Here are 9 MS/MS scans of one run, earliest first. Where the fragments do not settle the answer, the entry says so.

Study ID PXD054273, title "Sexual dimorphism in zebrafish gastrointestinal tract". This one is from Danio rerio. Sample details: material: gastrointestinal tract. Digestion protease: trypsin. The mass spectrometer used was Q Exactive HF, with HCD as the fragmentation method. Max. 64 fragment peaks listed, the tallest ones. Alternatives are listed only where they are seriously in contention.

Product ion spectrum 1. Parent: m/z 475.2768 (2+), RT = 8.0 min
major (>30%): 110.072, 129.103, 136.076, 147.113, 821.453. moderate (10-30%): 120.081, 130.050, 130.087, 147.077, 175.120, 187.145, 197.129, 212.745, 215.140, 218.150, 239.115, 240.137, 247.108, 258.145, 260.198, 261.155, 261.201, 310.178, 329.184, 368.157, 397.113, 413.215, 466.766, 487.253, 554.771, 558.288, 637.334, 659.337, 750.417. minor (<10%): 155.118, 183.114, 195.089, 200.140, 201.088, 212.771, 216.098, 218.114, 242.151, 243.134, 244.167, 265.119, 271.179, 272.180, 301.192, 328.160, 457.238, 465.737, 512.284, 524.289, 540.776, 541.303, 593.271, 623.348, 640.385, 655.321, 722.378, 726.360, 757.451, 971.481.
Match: KAINNVYK
Confidence: high
Close rivals: none
Modifications: none; Protein: Duodenase-1 (si:dkey-21e2.10, A0A8M9Q7D5)
Peak identities: y1-H2O = 129.103, y1 = 147.113, y7 = 821.453, imm Y = 136.076, y1-NH3 = 130.087, y6 = 750.417, precursor-NH3^2 = 466.766, y2 = 310.178, int AINN = 413.215, y5 = 637.334, b5-NH3 = 524.289, b2 = 200.140, b6 = 640.385, b6-NH3 = 623.348, b2-NH3 = 183.114

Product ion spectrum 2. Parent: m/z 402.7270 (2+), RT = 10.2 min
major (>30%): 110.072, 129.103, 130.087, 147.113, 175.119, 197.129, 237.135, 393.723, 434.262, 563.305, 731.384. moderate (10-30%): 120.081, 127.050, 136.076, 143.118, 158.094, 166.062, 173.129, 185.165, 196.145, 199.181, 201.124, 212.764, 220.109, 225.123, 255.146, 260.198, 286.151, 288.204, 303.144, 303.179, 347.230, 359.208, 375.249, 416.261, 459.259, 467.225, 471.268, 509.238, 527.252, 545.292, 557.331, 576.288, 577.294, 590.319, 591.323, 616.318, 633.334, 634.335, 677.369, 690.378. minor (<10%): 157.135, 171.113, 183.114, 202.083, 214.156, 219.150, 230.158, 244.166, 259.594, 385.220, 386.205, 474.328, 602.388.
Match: QLESSLK
Confidence: high
Close rivals: none
Modifications: none
Peak identities: y1 = 147.113, y1-H2O = 129.103, precursor-H2O^2 = 393.723, y1-NH3 = 130.087, y5 = 563.305, y4 = 434.262, y2 = 260.198, y5-H2O = 545.292, b2-NH3 = 225.123, b5-H2O = 527.252, y3 = 347.230, a2 = 214.156

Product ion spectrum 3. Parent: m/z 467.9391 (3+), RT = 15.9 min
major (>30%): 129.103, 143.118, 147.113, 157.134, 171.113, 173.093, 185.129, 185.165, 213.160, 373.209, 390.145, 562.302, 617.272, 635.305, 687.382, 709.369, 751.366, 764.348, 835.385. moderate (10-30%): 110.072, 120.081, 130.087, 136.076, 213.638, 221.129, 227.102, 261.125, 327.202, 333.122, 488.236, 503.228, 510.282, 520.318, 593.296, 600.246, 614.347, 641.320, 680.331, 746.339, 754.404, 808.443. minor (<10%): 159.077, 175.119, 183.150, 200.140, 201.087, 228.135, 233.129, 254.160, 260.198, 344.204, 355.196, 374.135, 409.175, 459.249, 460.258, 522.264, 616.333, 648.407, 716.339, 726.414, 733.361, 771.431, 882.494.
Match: RPQQMIKPYLK
Confidence: fairly high
Close rivals: none
Modifications: none; Protein: Venom phosphodiesterase CdcPDE (LOC100536156, A0AC58HZM9)
Peak identities: y1-H2O = 129.103, y1 = 147.113, y1-NH3 = 130.087, y4 = 520.318, b5 = 641.320, b4 = 510.282, imm Y = 136.076, b6 = 754.404, y5 = 648.407, b2 = 254.160, b7 = 882.494, y2 = 260.198, a6 = 726.414
Further peaks fit a co-eluting peptide: VAEFDPEK [z=2] - b2 = 171.113, y3 = 373.209, y4 = 488.236, y5 = 635.305, y6 = 764.348, y7 = 835.385

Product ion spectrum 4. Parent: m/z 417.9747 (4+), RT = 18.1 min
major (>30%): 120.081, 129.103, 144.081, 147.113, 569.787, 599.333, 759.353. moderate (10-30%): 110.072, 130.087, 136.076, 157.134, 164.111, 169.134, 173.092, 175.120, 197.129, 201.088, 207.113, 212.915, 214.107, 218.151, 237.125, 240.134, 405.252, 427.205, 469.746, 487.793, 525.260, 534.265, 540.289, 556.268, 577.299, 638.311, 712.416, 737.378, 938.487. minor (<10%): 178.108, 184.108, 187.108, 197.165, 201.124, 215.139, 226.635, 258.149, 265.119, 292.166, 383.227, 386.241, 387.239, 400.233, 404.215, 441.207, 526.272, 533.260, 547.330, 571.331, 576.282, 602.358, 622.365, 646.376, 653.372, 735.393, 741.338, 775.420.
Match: KYIITYKPEEGEAK
Confidence: high
Close rivals: none
Modifications: none; Protein: Collagen alpha-1(XII) chain (col12a1a, A0AB32TBL0)
Peak identities: y1-H2O = 129.103, y7 = 759.353, y1 = 147.113, b3 = 405.252, imm Y = 136.076, y1-NH3 = 130.087, y2 = 218.151, y10^2 = 576.282, b3-H2O = 387.239, b2 = 292.166, b5-NH3 = 602.358, y7-H2O = 741.338, y5 = 533.260, y2-NH3 = 201.124, y4 = 404.215
Further peaks fit a co-eluting peptide: RTPPFILHDR [z=3] - y1 = 175.120, y3 = 427.205, y4 = 540.289, b5 = 599.333, y5 = 653.372, b6 = 712.416

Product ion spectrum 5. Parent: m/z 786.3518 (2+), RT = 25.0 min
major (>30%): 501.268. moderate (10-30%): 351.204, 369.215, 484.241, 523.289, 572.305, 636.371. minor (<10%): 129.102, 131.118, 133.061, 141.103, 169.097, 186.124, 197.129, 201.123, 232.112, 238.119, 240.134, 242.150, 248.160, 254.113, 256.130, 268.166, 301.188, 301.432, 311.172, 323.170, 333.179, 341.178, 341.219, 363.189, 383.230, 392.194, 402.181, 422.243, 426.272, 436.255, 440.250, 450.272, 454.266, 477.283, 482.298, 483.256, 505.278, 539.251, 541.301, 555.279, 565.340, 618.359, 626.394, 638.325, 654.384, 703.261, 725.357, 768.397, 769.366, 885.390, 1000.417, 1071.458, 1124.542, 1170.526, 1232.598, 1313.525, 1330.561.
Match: IQC[Carbamidomethyl]VADC[Carbamidomethyl]SSTQFR
Confidence: fairly high
Close rivals: none
Modifications: carbamidomethylation on C3 and carbamidomethylation on C7; Protein: Low-density lipoprotein receptor-related protein 2 (lrp2b, A0A8M9Q8X3)
Peak identities: y9 = 1071.458, y11 = 1330.561, b2 = 242.150, y8 = 1000.417, y10 = 1170.526, y7 = 885.390, y11-NH3 = 1313.525, y6^2 = 363.189, b3 = 402.181, y5 = 638.325, y6 = 725.357

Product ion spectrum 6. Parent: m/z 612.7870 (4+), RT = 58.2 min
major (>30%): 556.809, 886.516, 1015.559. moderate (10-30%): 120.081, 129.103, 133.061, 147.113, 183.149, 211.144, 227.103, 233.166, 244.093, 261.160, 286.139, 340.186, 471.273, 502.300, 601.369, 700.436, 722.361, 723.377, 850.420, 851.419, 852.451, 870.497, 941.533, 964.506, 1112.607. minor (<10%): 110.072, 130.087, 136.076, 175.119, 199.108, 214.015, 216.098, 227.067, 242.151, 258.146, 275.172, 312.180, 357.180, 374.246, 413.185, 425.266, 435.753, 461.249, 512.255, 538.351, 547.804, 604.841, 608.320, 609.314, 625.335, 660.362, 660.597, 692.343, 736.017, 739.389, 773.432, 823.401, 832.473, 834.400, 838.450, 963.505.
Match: DQMSQTLHFDGAESQIHAGFTK
Confidence: low
Close rivals: none
Peak identities: b2 = 244.093, y1 = 147.113, imm F = 120.081, y1-H2O = 129.103, imm H = 110.072, a2 = 216.098, y1-NH3 = 130.087, y7 = 773.432, b2-NH3 = 227.067
Further peaks fit a co-eluting peptide: LPEWVVQVQK [z=2] - b2 = 211.144, y2 = 275.172, b3 = 340.186, y4 = 502.300, y5 = 601.369, b5 = 625.335, y6 = 700.436, y7 = 886.516, y8 = 1015.559, y9 = 1112.607

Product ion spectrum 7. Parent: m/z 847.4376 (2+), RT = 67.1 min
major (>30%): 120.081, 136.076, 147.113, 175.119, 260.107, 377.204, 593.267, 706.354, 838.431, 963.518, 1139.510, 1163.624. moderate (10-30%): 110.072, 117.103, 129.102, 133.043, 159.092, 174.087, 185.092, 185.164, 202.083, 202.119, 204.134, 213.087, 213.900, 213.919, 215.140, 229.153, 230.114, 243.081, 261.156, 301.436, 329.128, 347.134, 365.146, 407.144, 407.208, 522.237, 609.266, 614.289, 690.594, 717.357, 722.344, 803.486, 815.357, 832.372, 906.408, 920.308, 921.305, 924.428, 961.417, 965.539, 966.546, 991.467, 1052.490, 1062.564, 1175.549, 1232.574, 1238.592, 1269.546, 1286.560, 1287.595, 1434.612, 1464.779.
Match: QTTAETVC[Carbamidomethyl]SLLITEK
Confidence: fairly high
Close rivals: none
Modifications: carbamidomethylation on C8; Protein: IgGFc-binding protein (si:dkey-65b12.6, A0A8M6YYG1)
Peak identities: y8 = 963.518, precursor-H2O^2 = 838.431, y1 = 147.113, y3 = 377.204, y10 = 1163.624, y1-H2O = 129.102, y13 = 1464.779, b2 = 230.114, a2 = 202.119, b2-NH3 = 213.087, imm C(cam) = 133.043, y7 = 803.486

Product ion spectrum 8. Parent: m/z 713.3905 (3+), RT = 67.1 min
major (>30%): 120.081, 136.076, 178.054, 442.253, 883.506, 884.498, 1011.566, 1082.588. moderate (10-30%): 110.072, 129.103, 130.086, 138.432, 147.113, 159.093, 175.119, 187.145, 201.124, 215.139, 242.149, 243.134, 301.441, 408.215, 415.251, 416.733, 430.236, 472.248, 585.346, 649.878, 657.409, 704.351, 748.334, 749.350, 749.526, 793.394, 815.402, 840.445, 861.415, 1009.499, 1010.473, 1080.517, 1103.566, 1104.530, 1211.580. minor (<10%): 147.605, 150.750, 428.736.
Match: VTLTSANQQLAGAPEQLLQR
Confidence: fairly high
Close rivals: none
Modifications: none; Protein: Perilipin (plin3, F1QGJ3)
Peak identities: y7 = 883.506, y9 = 1011.566, y7^2 = 442.253, y10 = 1082.588, y1 = 175.119, b2 = 201.124, y5 = 657.409, b4 = 415.251, int LAG = 242.149

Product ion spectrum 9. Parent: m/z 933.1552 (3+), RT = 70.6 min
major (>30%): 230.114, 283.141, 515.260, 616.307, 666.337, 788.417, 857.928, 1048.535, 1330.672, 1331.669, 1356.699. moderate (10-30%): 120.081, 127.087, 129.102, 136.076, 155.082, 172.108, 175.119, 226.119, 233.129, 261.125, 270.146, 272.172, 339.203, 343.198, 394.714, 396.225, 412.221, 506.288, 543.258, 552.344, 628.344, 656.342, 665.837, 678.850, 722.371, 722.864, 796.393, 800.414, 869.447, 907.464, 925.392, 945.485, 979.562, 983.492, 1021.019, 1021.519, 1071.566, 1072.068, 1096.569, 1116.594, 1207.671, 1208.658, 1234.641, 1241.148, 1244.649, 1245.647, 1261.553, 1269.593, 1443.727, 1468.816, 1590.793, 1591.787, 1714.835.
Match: GPYPQIPIIVEPYPGQPYPGQPHPR
Confidence: fairly high
Close rivals: none
Modifications: none; Protein: Fibrillin-1 (fbn1, A0AC58HW06)
Peak identities: y9 = 1048.535, int PGQ = 283.141, y7 = 788.417, y12^2 M+1 = 666.337, y12 M+1 = 1331.669, y12 = 1330.672, a5 = 515.260, y19^2 M+1 = 1072.068, b2 = 155.082, b6 = 656.342, y14 M+1 = 1591.787, y12^2 = 665.837, imm Y = 136.076, int PQI = 339.203, y14 = 1590.793, y4 = 506.288, y7^2 = 394.714, b5 = 543.258, int PIIVE = 552.344, b11 = 1207.671, y19^2 = 1071.566, b9 = 979.562, a2 = 127.087, a6 = 628.344, y2 = 272.172, y1 = 175.119